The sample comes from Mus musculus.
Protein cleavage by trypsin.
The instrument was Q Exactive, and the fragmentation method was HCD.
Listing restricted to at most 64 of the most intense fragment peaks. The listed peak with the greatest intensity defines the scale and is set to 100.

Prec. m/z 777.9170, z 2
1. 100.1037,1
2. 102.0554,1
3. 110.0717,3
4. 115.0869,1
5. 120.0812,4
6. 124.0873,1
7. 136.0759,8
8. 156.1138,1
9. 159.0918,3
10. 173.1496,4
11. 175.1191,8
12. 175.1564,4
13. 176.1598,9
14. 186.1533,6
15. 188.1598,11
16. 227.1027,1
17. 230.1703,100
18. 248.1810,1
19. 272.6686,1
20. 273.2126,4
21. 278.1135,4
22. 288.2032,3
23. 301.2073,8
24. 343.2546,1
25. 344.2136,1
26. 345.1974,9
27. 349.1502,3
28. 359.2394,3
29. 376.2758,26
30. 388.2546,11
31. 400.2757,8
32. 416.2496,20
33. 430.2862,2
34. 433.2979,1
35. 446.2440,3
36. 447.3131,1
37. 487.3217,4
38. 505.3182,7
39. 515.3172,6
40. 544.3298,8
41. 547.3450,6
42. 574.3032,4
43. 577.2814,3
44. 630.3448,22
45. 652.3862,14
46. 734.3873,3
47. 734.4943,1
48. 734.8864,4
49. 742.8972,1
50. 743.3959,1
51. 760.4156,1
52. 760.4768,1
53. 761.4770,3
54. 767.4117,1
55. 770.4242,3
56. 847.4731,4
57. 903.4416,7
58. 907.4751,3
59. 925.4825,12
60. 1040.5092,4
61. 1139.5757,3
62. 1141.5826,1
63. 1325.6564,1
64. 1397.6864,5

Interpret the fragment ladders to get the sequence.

The precursor at m/z 777.9170, charge 2+, has a neutral mass of 1553.819 Da.

y ladder, read from the C-terminal end, beginning with water plus a proton (19.018):
y1 376.2758: +357.2580 = K(+229.16)
y2 505.3182: +129.0424 = E
y3 652.3862: +147.0680 = F
y4 767.4117: +115.0255 = D
y6 925.4825: +158.0708 = possibly A + S, or G + T (order not shown)
y7 1040.5092: +115.0267 = D
y8 1139.5757: +99.0665 = V
Mass difference, last y ion to MH+: 415.25 = W with the terminal +229.16

b series, N-terminal residue first, counted from a proton (1.007):
b1 416.2496: +415.2423 = W with the terminal +229.16
b2 515.3172: +99.0676 = V
b3 630.3448: +115.0276 = D
b? 903.4416: +273.0968 = possibly C(+57.02) + L/I, or S + W (order not shown)
The gap from the last b ion to the whole peptide (MH+, less water) is 633.37, which corresponds to unidentified residues

Sequence with mass gaps: [TMT6plex]-WVD<158.0708>DFEK[TMT6plex].

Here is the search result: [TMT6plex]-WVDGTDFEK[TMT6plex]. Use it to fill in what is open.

The gap of 158.0708 is GT, calculated 158.069.
Calculated mass 1553.813 Da; observed 1553.819 Da.

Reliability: 0.99
Assigned peaks:
230.1703  whole tag
376.2758  y1
630.3448  b3
416.2496  b1
652.3862  y3
925.4825  y6
388.2546  a1
505.3182  y2
903.4416  b6
515.3172  b2
120.0812  immonium F
1040.5092  y7
487.3217  a2
159.0918  immonium W
1139.5757  y8
907.4751  y6-H2O
767.4117  y4
102.0554  immonium E